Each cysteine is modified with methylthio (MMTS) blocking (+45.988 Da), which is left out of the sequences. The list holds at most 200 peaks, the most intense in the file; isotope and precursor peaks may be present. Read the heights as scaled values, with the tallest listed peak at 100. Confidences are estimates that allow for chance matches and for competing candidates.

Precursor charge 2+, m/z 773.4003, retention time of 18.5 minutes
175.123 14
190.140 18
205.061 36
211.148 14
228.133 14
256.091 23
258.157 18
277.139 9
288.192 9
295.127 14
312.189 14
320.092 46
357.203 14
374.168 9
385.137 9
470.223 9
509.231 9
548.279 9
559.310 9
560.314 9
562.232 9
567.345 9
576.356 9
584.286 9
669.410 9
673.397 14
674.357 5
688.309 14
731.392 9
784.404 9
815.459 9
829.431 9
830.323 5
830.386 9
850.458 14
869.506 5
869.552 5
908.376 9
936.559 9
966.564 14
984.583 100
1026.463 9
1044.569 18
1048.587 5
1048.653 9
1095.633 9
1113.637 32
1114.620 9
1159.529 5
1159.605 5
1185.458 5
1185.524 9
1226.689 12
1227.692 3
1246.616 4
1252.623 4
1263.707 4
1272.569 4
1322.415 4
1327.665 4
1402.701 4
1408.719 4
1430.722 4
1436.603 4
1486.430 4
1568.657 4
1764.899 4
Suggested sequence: M[Oxidation]GDIEPLTGSAGIIR [high, 99%]
PTMs: oxidation on M1
Mass error: -0.5 ppm
Backbone bonds with an ion: 7 of 14
Precursor neutral mass: 1544.786 Da
Order not fixed by the main ion series: M1-G2, P6-T8, G9-I13
What each peak is: [(984.58, "y10"), (320.09, "b3"), (205.06, "b2"), (1113.64, "y11"), (256.09, "b3-CH4SO"), (175.12, "y1"), (312.19, "internal PLT"), (673.40, "y7"), (966.56, "y10-H2O"), (1226.69, "y12"), (288.19, "y2"), (562.23, "b5"), (1095.63, "y11-H2O"), (869.51, "y9-H2O"), (1227.69, "y12 isotope")]

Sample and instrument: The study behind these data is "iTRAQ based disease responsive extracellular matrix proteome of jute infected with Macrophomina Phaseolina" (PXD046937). The sample derives from Corchorus olitorius. Sample details: run type: fraction series; material: seedling extracellular matrix; extract: CaCl2-extracted cell wall proteins; itraq mix: uninfected control (114), Macrophomina phaseolina infected 24 h (115), 48 h (116), 96 h (117); fraction: SCX fraction 8. The peptides result from digestion with trypsin. Mass spectrometer: TripleTOF 6600.